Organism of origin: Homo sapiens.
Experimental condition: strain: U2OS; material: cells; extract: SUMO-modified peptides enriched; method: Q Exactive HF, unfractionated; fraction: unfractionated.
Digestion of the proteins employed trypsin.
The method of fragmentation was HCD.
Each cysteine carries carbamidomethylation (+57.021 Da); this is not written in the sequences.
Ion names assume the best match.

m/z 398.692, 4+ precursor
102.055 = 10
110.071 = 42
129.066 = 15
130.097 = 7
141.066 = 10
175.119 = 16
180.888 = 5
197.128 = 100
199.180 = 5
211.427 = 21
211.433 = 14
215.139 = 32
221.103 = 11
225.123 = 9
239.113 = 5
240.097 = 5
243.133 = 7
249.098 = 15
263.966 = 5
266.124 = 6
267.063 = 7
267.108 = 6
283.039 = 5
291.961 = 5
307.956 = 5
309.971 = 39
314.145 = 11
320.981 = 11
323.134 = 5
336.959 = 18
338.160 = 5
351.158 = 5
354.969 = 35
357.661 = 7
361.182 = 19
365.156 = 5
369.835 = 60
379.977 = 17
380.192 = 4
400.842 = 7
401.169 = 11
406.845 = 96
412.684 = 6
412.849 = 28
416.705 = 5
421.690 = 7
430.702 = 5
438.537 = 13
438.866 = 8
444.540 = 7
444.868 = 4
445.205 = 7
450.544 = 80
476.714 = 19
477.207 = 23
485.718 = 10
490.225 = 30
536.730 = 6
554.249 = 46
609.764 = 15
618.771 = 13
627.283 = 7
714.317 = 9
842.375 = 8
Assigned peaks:
175.119 y1 +R
361.182 y3 +GE
490.225 y4 +E
627.283 y5 +H
314.145 y5++
714.317 y6 +S
357.661 y6++
842.375 y7 +Q
421.690 y7++
485.718 y8++ +Q
554.249 y9++ +H
369.835 y9+++
618.771 y10++ +E
412.849 y10+++
450.544 y11+++ +L
338.160 y11++++
243.133 b2 +EL
412.684 y7-H2O++
476.714 y8-H2O++
477.207 y8-NH3++
609.764 y10-H2O++
225.123 b2-H2O
102.055 a1
215.139 a2
239.113 internal EH-CO
249.098 internal EH-H2O
266.124 internal HQ
267.108 internal EH
380.192 internal LEH
110.071 Imm-H
Match: ELLEHQQSHEGER (confidence 99%)
Modified residues: none
Calculated monoisotopic mass: 1590.7386 Da
Bonds covered: 10 of 12
From protein: Zinc finger protein 646 (ZNF646, O15015)
Protein's organism: Homo sapiens
Neutral mass: 1590.739 Da